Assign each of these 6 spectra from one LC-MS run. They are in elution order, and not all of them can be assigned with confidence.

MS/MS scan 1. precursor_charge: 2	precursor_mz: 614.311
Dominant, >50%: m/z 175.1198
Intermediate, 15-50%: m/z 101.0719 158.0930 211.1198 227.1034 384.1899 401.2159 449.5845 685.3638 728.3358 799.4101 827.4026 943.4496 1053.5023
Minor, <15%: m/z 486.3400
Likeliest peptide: (+57.02)-AREENAVPER (more likely than not, 70%); or anything else (less likely, 30%)
Explained peaks: [(101.0719, "a1"), (158.0930, "y1-NH3"), (175.1198, "y1"), (227.1034, "internal PE"), (384.1899, "y3-NH3"), (401.2159, "y3"), (685.3638, "y6"), (728.3358, "b6"), (799.4101, "a7"), (827.4026, "b7"), (943.4496, "y8"), (1053.5023, "b9")]

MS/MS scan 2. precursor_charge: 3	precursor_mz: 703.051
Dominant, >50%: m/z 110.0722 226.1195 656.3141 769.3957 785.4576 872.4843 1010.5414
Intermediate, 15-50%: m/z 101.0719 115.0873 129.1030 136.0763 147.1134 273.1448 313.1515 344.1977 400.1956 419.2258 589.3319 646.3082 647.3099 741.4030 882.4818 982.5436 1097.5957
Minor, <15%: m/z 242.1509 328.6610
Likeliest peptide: RQDQQIIQPQSPVAVGQSK (almost certain, 99%)
Calculated mass: 2106.1182 Da
Organism: Equus caballus
Residues the ladder does not order: R1-D3, P9-Q10, P12-V13, A14-V15, G16-S18
Explained peaks: [(101.0719, "Imm-Q"), (129.1030, "y1-H2O"), (147.1134, "y1"), (226.1195, "internal QP"), (242.1509, "internal QI"), (313.1515, "internal PQS"), (328.6610, "b5^2"), (344.1977, "y3-H2O"), (400.1956, "b3"), (419.2258, "y4"), (589.3319, "y6"), (656.3141, "b5"), (741.4030, "a6"), (769.3957, "b6"), (785.4576, "y8"), (872.4843, "y9"), (882.4818, "b7"), (982.5436, "y10-H2O"), (1010.5414, "b8"), (1097.5957, "y11")]

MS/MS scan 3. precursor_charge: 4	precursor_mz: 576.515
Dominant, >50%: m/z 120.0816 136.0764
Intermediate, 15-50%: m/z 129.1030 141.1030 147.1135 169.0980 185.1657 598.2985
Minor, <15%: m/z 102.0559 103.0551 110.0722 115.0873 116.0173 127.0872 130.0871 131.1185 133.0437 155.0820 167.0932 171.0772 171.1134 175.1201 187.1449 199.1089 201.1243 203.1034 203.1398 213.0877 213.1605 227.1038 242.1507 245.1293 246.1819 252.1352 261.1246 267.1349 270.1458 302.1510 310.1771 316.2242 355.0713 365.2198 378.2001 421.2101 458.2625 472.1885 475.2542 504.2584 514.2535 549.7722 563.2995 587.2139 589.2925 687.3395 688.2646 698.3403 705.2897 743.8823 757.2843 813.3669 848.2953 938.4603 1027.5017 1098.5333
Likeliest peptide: TPVC(+57.02)DDC(+57.02)IFPATIDH(+57.02)GHYK (about even, 55%); or TPVC(+57.02)DDC(+57.02)IFPATIDHGH(+57.02)YK (less likely, 20%); or anything else (less likely, 25%)
The site of the modification is ambiguous.
Explained peaks (top candidate): [(110.0722, "Imm-H"), (120.0816, "Imm-F"), (129.1030, "y1-H2O"), (130.0871, "y1-NH3"), (133.0437, "Imm-C(cam)"), (136.0764, "Imm-Y"), (141.1030, "internal PA-CO"), (147.1135, "y1"), (169.0980, "internal PA"), (171.1134, "a2"), (199.1089, "b2"), (245.1293, "internal FP"), (252.1352, "internal PAT-H2O"), (270.1458, "internal PAT"), (310.1771, "y2"), (472.1885, "internal PVC(+57.02)D"), (504.2584, "y4"), (514.2535, "y8^2"), (549.7722, "y9^2"), (587.2139, "internal PVC(+57.02)DD"), (589.2925, "y10-H2O^2"), (598.2985, "y10^2"), (688.2646, "b6"), (698.3403, "y5"), (813.3669, "y6"), (848.2953, "b7"), (1027.5017, "y8"), (1098.5333, "y9")]

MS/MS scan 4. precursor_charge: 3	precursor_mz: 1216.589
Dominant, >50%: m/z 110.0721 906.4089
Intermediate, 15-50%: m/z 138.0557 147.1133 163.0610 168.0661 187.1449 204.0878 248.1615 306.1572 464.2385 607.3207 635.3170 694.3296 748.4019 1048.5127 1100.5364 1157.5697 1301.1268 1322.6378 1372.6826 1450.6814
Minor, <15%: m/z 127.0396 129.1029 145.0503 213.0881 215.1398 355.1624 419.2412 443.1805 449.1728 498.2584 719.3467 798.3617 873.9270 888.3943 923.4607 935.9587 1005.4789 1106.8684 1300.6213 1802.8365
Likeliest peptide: TLDPAHLGQN(+0.98)GVQREEVPAADLSDQVPDTESETK (highly likely, 90%)
Calculated mass: 3646.7235 Da
Organism: Equus caballus
Residues the ladder does not order: T1-L2, P4-A5, G8-N10, G11-E16, P18-D21, L22-Q25, P27-D28, T29-E30, S31-E32
Explained peaks: [(110.0721, "Imm-H"), (129.1029, "y1-H2O"), (147.1133, "y1"), (187.1449, "a2"), (213.0881, "internal DP"), (215.1398, "b2"), (248.1615, "y2"), (306.1572, "internal PAH"), (355.1624, "internal PAAD"), (419.2412, "internal PAHL"), (443.1805, "internal PDTE"), (464.2385, "y4"), (498.2584, "b5"), (607.3207, "a6"), (635.3170, "b6"), (694.3296, "y6"), (748.4019, "b7"), (873.9270, "b16^2"), (888.3943, "y8-H2O"), (906.4089, "y8"), (923.4607, "b17^2"), (1005.4789, "y9"), (1048.5127, "b10"), (1100.5364, "b21^2"), (1106.8684, "y31^3"), (1300.6213, "y24^2"), (1301.1268, "y24^2 M+1"), (1450.6814, "y27^2"), (1802.8365, "y17")]

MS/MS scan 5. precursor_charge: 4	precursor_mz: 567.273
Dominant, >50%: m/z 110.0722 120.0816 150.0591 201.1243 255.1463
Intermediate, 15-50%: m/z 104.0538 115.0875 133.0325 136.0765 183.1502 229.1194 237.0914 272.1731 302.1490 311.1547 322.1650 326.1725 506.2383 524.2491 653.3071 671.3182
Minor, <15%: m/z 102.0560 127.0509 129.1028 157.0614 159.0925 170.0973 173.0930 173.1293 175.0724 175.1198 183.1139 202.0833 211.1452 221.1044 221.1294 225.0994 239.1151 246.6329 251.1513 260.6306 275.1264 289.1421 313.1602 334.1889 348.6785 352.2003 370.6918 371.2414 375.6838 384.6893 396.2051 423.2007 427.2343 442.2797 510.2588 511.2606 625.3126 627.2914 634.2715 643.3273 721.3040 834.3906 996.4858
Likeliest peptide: GDIHTFPLDLSNSAHHSLSSM (highly likely, 85%); or anything else (less likely, 15%)
Calculated mass: 2265.0484 Da
Organism: Equus caballus
Residues the ladder does not order: G1-H4, L8-D9, L10-S19
Explained peaks: [(104.0538, "Imm-M"), (110.0722, "Imm-H"), (120.0816, "Imm-F"), (150.0591, "y1"), (237.0914, "y2"), (326.1725, "internal PLD"), (334.1889, "internal IHT-H2O"), (352.2003, "internal IHT"), (375.6838, "b7-H2O^2"), (384.6893, "b7^2"), (423.2007, "b4"), (506.2383, "b5-H2O"), (524.2491, "b5"), (627.2914, "y12-NH3^2"), (643.3273, "a6"), (653.3071, "b6-H2O"), (671.3182, "b6"), (996.4858, "b9")]

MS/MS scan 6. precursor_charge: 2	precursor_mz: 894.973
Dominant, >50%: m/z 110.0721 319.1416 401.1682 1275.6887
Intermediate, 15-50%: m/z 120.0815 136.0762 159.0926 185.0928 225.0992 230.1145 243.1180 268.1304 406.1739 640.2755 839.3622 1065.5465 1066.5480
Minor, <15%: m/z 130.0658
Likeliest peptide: PSTDLPLGTTFWLGQR (highly likely, 90%)
Calculated mass: 1787.9206 Da
Organism: Equus caballus
Residues the ladder does not order: P1-S2, T3-D4, P6-L7, G8-R16
Explained peaks: [(120.0815, "Imm-F"), (159.0926, "Imm-W"), (185.0928, "b2"), (268.1304, "b3-H2O"), (401.1682, "b4"), (1065.5465, "y9"), (1066.5480, "y9 M+1"), (1275.6887, "y11")]

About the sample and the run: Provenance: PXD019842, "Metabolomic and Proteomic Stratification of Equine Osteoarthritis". This sample is of Equus caballus origin. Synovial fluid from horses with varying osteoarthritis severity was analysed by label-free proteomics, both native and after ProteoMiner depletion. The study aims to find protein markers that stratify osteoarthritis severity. Experimental condition: material: synovial fluid; extract: ProteoMiner depleted. Protease used: trypsin. The data come from Q Exactive.